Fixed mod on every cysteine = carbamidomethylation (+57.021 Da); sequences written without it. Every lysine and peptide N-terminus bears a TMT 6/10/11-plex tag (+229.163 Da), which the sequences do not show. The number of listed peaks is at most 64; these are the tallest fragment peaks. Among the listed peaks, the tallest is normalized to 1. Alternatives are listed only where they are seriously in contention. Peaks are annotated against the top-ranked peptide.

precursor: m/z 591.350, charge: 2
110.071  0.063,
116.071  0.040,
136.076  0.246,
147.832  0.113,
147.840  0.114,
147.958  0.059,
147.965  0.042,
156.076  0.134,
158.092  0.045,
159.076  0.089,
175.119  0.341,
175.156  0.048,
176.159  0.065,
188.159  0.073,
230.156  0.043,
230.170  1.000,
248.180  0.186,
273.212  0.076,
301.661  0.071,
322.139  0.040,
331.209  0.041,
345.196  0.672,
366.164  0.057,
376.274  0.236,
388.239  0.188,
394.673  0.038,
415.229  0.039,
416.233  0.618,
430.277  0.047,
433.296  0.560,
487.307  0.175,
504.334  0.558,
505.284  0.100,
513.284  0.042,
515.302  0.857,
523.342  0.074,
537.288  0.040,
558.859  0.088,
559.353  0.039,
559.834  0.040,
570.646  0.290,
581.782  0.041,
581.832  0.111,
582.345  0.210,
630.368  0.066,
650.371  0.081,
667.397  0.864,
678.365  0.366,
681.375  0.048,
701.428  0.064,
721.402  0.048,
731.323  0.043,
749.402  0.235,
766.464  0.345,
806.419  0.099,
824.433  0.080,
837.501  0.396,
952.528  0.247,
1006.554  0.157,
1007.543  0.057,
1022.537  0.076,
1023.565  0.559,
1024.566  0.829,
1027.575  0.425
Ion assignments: 376.274: y1 +K, 433.296: y2 +G, 504.334: y3 +A, 667.397: y4 +Y, 766.464: y5 +V, 837.501: y6 +A, 345.196: b1 +D, 416.233: b2 +A, 515.302: b3 +V, 678.365: b4 +Y, 749.402: b5 +A, 806.419: b6 +G, 650.371: y4-NH3, 388.239: a2, 487.307: a3, 721.402: a5, 582.345: parent-H2O++, 136.076: imm Y, 230.170: tag ion
Likeliest peptide: DAVYAGK (very strong)
Modified residues: only the fixed ones
Bond coverage: 6 of 6
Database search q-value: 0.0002
Taxon: Oceanidesulfovibrio marinus
Neutral mass: 1180.685 Da
Residues the ladder does not order: none

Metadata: Sample species: Oceanidesulfovibrio marinus. Recorded for this sample: run type: fraction series; strain: CS1; material: cells. Digestion: trypsin. Instrument: Q Exactive Plus; fragmentation: HCD.